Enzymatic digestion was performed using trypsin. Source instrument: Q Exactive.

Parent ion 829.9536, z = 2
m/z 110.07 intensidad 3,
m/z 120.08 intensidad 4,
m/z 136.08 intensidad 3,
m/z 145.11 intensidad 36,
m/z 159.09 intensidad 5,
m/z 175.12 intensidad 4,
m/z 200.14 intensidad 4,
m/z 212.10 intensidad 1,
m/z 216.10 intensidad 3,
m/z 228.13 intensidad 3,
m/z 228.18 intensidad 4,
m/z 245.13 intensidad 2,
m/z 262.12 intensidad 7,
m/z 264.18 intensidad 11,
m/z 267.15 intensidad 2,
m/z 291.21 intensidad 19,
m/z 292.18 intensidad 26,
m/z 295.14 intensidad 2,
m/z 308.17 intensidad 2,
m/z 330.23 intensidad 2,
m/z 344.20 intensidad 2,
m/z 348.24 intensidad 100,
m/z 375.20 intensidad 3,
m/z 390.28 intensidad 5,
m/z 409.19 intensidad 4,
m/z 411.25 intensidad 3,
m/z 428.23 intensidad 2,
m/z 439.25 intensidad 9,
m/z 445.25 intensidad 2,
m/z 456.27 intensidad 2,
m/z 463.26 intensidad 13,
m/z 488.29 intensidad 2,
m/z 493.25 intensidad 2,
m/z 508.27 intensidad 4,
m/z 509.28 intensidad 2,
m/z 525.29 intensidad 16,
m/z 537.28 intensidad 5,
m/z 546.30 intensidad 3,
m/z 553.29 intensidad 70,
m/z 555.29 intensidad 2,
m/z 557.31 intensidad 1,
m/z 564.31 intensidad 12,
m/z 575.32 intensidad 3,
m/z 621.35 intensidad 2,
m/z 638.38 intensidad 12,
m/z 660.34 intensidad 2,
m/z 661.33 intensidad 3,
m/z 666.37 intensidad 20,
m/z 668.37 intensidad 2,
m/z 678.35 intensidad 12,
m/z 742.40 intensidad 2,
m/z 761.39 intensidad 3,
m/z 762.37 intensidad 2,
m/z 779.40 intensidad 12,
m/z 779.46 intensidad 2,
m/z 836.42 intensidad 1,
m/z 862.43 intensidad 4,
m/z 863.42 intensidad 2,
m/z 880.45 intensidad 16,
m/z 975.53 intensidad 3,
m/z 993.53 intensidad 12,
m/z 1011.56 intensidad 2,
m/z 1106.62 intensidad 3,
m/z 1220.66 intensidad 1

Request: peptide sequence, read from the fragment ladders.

Precursor (2+) at m/z 829.9536: neutral mass 1657.893 Da.

y series, reading in from the C-terminus, initial value water plus a proton (19.018):
y1 291.21: +272.19 = K(+144.10)
y2 348.24: +57.03 = G
y3 463.26: +115.02 = D
y4 564.31: +101.05 = T
y5 678.35: +114.04 = N
y6 779.40: +101.05 = T
y7 880.45: +101.05 = T
y8 993.53: +113.08 = L/I
y9 1106.62: +113.09 = L/I
y10 1220.66: +114.04 = N
From: last y ion; to: whole peptide (MH+); difference: 438.24 = tentatively F + F, after taking off the terminal +144.10

The b-ion series, read from the N-terminus, with a start of 1.007 (one proton):
b1 292.18: +291.17 = F with the terminal +144.10
b2 439.25: +147.07 = F
b3 553.29: +114.04 = N
b4 666.37: +113.08 = L/I
b5 779.46: +113.09 = L/I

The matching sequence is [+144.1021]-FFNILTTNTDGK[+144.1021], which has a calculated mass of 1657.892 Da. The masses do not tell L from I, so that choice is not read from the ladders.

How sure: firm, 99%
Annotation: 120.08 is immonium F | 145.11 is tag ion | 200.14 is int NI-CO | 216.10 is int TN | 228.13 is int NI | 262.12 is int FN | 264.18 is a1 | 291.21 is y1 | 292.18 is b1 | 330.23 is y2-H2O | 348.24 is y2 | 375.20 is int FNI | 411.25 is a2 | 439.25 is b2 | 445.25 is y3-H2O | 463.26 is y3 | 488.29 is int FNIL | 525.29 is a3 | 546.30 is y4-H2O | 553.29 is b3 | 564.31 is y4 | 638.38 is a4 | 660.34 is y5-H2O | 661.33 is y5-NH3 | 666.37 is b4 | 678.35 is y5 | 761.39 is y6-H2O | 762.37 is y6-NH3 | 779.40 is y6 | 779.46 is b5 | 862.43 is y7-H2O | 863.42 is y7-NH3 | 880.45 is y7 | 975.53 is y8-H2O | 993.53 is y8 | 1106.62 is y9 | 1220.66 is y10